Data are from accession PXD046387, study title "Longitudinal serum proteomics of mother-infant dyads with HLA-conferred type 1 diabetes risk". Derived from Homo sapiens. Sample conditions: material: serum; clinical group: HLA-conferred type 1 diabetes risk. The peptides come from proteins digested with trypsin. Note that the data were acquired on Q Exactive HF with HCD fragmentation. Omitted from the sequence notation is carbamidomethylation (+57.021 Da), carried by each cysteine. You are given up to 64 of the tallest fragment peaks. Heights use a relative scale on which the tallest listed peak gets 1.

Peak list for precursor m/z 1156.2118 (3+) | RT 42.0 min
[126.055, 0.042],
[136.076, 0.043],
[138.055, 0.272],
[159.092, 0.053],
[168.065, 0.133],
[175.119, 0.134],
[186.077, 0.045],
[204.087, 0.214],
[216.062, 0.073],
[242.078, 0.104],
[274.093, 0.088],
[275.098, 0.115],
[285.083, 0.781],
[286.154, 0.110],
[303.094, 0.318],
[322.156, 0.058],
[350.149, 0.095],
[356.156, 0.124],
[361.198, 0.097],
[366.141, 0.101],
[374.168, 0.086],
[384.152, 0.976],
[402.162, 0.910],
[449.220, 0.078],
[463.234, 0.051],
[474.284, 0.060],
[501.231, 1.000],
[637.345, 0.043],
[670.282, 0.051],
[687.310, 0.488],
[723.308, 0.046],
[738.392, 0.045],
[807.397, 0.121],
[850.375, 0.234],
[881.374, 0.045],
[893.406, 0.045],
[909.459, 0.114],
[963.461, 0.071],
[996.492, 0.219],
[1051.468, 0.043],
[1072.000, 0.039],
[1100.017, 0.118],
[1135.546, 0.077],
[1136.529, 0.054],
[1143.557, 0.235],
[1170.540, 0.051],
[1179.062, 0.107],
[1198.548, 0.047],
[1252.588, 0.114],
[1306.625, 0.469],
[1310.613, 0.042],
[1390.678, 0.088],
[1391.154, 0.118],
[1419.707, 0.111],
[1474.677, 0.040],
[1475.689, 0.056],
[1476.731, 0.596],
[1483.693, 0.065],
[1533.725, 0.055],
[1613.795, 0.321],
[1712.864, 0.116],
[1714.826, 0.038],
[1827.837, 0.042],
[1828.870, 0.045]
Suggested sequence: (carb)-GDSVVWYLFSAGNEADVHGIYFSGNTYLWR - probable
Modified residues: carbamylation on the N-terminus
Mass error: +2.3 ppm
Explained intensity: 82%
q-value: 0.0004
Protein: Ceruloplasmin (CP, P00450)
Residues: 639-668
Organism: Homo sapiens
Peak assignments:
175.119,y1
361.198,y2
474.284,y3
637.345,y4
738.392,y5
909.459,y7
996.492,y8
1143.557,y9
1306.625,y10
1419.707,y11
1476.731,y12
1613.795,y13
807.397,y13++
1712.864,y14
1100.017,y19++
1135.546,y20++
1179.062,y21++
1252.588,y22++
1483.693,y25++
216.062,b2
303.094,b3
402.162,b4
501.231,b5
687.310,b6
850.375,b7
963.461,b8
1170.540,y21-NH3++
285.083,b3-H2O
384.152,b4-H2O
1072.000,b20-H2O++
275.098,a3
374.168,a4
286.154,VW internal
322.156,WY-CO internal
350.149,WY internal
449.220,VWY internal
463.234,WYL internal
136.076,Imm-Y
159.092,Imm-W